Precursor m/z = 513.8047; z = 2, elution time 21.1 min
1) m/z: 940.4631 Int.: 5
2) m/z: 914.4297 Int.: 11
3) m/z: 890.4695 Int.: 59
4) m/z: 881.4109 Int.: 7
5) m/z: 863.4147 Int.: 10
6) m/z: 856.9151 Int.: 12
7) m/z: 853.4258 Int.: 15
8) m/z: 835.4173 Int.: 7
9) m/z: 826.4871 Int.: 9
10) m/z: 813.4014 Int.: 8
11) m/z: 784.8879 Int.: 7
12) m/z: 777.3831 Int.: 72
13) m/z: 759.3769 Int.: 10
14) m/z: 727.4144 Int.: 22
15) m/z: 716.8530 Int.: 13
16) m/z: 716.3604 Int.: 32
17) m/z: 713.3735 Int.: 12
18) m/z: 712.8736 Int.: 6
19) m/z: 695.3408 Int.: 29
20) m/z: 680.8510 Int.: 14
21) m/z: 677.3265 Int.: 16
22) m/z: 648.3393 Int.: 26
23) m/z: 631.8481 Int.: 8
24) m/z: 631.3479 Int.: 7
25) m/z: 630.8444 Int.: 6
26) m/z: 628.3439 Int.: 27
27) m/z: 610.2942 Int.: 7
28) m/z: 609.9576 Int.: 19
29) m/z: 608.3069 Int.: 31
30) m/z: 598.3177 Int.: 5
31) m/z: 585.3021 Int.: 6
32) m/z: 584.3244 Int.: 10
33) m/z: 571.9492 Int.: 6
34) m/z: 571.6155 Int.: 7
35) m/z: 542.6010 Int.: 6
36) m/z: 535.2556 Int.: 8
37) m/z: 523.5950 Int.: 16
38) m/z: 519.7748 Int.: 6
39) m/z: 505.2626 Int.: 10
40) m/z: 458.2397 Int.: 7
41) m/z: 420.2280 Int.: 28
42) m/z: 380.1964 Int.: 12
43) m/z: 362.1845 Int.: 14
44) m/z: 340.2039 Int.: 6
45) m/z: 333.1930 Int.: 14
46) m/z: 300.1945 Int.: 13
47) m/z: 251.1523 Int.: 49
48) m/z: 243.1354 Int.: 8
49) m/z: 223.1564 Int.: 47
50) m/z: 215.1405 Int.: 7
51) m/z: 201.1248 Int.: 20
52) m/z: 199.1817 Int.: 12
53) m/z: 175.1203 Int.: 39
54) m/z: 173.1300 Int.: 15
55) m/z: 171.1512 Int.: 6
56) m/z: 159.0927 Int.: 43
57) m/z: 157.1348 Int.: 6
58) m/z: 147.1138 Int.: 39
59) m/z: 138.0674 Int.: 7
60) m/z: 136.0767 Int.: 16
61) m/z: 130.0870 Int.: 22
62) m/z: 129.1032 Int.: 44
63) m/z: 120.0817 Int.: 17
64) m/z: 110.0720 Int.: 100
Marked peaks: 175.1203 is y1, 458.2397 is y4, 628.3439 is y6, 727.4144 is y7, 826.4871 is y8, 201.1248 is b2, 300.1945 is b3, 173.1300 is a2
Best candidate: SLVVIGPGER, 90%
PTMs: none; Chemical formula: C45H79N13O14; Monoisotopic mass: 1025.5869 Da; Precursor mass error: +7.7 ppm; Intensity explained: 13%; Precursor neutral mass: 1025.595 Da
Further peaks fit a co-eluting peptide: HLELDSWK (2+, m/z 514.27): 147.1138 is y1, 251.1523 is b2, 333.1930 is y2, 380.1964 is b3, 420.2280 is y3, 535.2556 is y4, 608.3069 is b5, 648.3393 is y5, 695.3408 is b6, 777.3831 is y6, 890.4695 is y7

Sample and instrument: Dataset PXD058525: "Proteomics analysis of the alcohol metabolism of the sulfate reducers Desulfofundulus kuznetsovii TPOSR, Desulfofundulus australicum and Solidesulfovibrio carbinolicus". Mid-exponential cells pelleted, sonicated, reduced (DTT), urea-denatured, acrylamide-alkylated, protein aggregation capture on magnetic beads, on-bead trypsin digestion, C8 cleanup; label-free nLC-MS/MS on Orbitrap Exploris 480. The sample: material: cells; genotype: wild type; treatment: electron donor: ethanol; dose: 20 mM; medium: sulfate basal medium with cobalt and vitamin B12; time: mid-exponential phase. Protease used: trypsin. Fragmentation by HCD; spectra measured on Orbitrap Exploris 480.